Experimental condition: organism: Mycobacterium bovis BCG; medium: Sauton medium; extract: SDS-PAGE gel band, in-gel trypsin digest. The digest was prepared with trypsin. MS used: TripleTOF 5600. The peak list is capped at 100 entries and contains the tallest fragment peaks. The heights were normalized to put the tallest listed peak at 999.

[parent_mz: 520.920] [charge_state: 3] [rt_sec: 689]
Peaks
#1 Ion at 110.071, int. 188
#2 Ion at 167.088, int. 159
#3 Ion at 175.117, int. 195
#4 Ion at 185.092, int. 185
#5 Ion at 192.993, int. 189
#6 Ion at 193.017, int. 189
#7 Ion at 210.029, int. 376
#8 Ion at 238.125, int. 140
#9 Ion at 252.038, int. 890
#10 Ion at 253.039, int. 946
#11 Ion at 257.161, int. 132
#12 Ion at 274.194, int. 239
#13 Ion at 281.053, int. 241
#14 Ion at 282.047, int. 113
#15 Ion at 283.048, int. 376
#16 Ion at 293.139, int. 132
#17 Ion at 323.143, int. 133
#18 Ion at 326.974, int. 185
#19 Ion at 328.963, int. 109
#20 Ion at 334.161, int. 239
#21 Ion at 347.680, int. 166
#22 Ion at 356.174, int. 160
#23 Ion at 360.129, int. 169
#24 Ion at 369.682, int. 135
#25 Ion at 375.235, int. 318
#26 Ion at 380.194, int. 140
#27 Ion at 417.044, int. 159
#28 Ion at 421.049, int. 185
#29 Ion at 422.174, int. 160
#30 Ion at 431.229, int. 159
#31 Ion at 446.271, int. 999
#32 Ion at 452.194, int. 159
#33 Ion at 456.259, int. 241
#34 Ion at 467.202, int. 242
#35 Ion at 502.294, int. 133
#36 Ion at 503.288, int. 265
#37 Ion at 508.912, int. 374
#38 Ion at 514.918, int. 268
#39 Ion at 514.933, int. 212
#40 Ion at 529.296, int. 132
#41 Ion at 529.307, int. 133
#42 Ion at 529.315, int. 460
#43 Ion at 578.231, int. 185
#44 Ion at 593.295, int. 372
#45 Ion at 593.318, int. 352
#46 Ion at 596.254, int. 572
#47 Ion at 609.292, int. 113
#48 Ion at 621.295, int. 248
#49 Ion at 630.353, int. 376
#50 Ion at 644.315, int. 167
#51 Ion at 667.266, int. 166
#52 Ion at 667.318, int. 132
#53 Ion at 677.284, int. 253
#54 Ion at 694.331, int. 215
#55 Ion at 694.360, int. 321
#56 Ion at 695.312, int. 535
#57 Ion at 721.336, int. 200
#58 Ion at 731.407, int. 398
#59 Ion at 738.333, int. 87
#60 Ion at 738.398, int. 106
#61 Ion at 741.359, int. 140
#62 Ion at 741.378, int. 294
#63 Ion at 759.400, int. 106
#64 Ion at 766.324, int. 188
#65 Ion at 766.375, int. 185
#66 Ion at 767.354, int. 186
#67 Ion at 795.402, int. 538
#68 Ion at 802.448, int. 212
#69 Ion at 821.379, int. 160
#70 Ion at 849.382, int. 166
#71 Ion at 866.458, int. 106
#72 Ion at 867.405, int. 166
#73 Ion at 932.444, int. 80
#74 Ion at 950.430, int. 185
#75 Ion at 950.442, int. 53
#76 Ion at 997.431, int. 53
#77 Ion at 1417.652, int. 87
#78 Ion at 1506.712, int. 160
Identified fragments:
| m/z | ion |
|---|---|
| 175.12 | y(1)+ +R |
| 375.24 | y(3)+ +TV |
| 446.27 | y(4)+ +A |
| 593.32 | y(5)+ +M(ox) |
| 694.36 | y(6)+ +T |
| 347.68 | y(6)++ |
| 795.40 | y(7)+ +T |
| 467.20 | b(5)+ |
| 596.25 | b(6)+ +E |
| 695.31 | b(7)+ +V |
| 867.41 | b(9)+ +AT |
| 257.16 | y(2)-NH3+ |
| 529.31 | y(5)-CH4SO+ |
| 630.35 | y(6)-CH4SO+ |
| 731.41 | y(7)-CH4SO+ |
| 802.45 | y(8)-CH4SO+ |
| 578.23 | b(6)-H2O+ |
| 849.38 | b(9)-H2O+ |
| 950.43 | b(10)-H2O+ |
| 667.32 | a(7)+ |
| 514.92 | precursor-H2O+++ |
| 110.07 | imm(H) |
Suggested sequence: GSGHQEVATTM(ox)ATVR [0.99]
Modifications: oxidation on M11
Chemical formula: C62H105N21O24S
Monoisotopic mass: 1559.7362 Da
Intensity explained: 36%
Bond coverage: 9 of 14